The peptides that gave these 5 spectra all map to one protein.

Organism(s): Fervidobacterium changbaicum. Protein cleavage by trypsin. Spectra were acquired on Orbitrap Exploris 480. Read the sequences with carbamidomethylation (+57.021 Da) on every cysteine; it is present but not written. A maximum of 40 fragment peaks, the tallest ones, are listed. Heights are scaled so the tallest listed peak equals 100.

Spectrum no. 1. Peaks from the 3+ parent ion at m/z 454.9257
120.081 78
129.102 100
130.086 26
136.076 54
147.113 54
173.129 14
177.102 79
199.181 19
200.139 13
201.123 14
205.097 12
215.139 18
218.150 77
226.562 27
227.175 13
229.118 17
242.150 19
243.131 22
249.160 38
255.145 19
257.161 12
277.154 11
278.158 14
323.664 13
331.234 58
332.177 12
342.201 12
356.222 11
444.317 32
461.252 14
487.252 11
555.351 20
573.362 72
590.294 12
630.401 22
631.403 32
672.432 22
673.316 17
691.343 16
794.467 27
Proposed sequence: GFKQETVEILAK
Assignment confidence: confident
Peak assignments: 147.113 = y1; 218.150 = y2; 331.234 = y3; 444.317 = y4; 573.362 = y5; 672.432 = y6; 205.097 = b2; 461.252 = b4; 590.294 = b5; 691.343 = b6; 129.102 = y1-18; 130.086 = y1-17; 200.139 = y2-18; 201.123 = y2-17; 555.351 = y5-18; 177.102 = a2; 199.181 = IL-28 internal; 227.175 = IL internal; 229.118 = VE internal; 257.161 = KQ internal; 342.201 = VEI internal; 487.252 = KQET internal; 120.081 = imm. F

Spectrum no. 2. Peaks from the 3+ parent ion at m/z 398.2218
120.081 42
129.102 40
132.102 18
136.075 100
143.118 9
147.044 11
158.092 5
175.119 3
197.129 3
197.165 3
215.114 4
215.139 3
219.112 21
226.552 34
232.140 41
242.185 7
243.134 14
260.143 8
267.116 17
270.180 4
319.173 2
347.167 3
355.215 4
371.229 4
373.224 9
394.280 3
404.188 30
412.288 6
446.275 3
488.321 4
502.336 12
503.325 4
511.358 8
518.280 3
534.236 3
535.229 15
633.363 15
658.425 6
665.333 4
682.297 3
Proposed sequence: GIKLVFMGDGR
Assignment confidence: confident
Peak assignments: 175.119 = y1; 232.140 = y2; 347.167 = y3; 404.188 = y4; 535.229 = y5; 682.297 = y6; 412.288 = b4; 511.358 = b5; 658.425 = b6; 158.092 = y1-17; 215.114 = y2-17; 394.280 = b4-18; 143.118 = a2; 488.321 = KLVF internal; 120.081 = imm. F

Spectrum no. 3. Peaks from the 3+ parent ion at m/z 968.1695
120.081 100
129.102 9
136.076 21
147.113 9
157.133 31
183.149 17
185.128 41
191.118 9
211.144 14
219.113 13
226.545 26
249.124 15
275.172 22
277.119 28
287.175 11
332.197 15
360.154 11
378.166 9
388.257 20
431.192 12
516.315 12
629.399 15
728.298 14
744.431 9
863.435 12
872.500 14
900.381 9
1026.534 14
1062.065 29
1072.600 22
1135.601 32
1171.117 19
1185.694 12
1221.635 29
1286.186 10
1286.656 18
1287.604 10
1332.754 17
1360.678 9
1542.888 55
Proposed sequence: LAFETAFAEEGGHPIFLSIQDIQLGAK
Assignment confidence: confident
Peak assignments: 147.113 = y1; 275.172 = y3; 388.257 = y4; 516.315 = y5; 629.399 = y6; 744.431 = y7; 1072.600 = y10; 1185.694 = y11; 1332.754 = y12; 1542.888 = y14; 1026.534 = y19^2; 1062.065 = y20^2; 1135.601 = y21^2; 1171.117 = y22^2; 1221.635 = y23^2; 185.128 = b2; 332.197 = b3; 129.102 = y1-18; 157.133 = a2; 183.149 = PI-28 internal; 191.118 = AF-28 internal; 211.144 = PI internal; 219.113 = AF internal; 249.124 = FE-28 internal; 277.119 = FE internal; 360.154 = FET-18 internal; 378.166 = FET internal; 120.081 = imm. F

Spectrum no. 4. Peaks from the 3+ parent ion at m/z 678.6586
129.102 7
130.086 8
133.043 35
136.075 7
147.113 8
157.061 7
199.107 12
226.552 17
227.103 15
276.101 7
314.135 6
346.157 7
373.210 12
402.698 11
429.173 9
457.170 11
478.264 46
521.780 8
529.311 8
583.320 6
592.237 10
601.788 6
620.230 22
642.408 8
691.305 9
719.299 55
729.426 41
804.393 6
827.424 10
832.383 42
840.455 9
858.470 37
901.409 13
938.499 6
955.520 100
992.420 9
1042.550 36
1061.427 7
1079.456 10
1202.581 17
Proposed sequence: MGMHYVICSPESLRPEK
Assignment confidence: confident
Peak assignments: 147.113 = y1; 373.210 = y3; 529.311 = y4; 729.426 = y6; 858.470 = y7; 955.520 = y8; 478.264 = y8^2; 1042.550 = y9; 521.780 = y9^2; 1202.581 = y10; 601.788 = y10^2; 457.170 = b4; 620.230 = b5; 719.299 = b6; 832.383 = b7; 992.420 = b8; 1079.456 = b9; 129.102 = y1-18; 130.086 = y1-17; 840.455 = y7-18; 938.499 = y8-17; 1061.427 = b9-18; 429.173 = a4; 592.237 = a5; 691.305 = a6; 804.393 = a7; 199.107 = PE-28 internal; 227.103 = PE internal; 314.135 = SPE internal; 583.320 = PESLR internal; 133.043 = imm. C(cam); 136.075 = imm. Y

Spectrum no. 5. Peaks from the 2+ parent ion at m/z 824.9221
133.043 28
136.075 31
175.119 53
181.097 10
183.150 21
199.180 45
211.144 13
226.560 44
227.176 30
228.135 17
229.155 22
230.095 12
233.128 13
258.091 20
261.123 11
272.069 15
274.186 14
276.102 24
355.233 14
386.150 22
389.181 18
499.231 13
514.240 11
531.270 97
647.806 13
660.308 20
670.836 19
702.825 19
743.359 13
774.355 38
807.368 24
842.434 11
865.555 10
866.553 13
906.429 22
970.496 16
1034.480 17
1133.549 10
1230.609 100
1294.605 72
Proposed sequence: LLQPYQVNEELM(ox)R
Assignment confidence: confident
Peak assignments: 175.119 = y1; 807.368 = y6; 906.429 = y7; 1034.480 = y8; 1294.605 = y10; 647.806 = y10^2; 227.176 = b2; 355.233 = b3; 842.434 = y7-64; 970.496 = y8-64; 1133.549 = y9-64; 1230.609 = y10-64; 702.825 = y11-18^2; 199.180 = a2; 389.181 = QPY internal; 136.075 = imm. Y

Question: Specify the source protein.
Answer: Ornithine carbamoyltransferase (argF, A0ABX5QQI8).

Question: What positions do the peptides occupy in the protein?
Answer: LAFETAFAEEGGHPIFLSIQDIQLGAK (62-88), GFKQETVEILAK (109-120), GIKLVFMGDGR (155-165), MGMHYVICSPESLRPEK (179-195), LLQPYQVNEELMR (248-260).

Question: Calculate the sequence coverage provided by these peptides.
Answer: Coverage by residue: 80 of 313 (26%).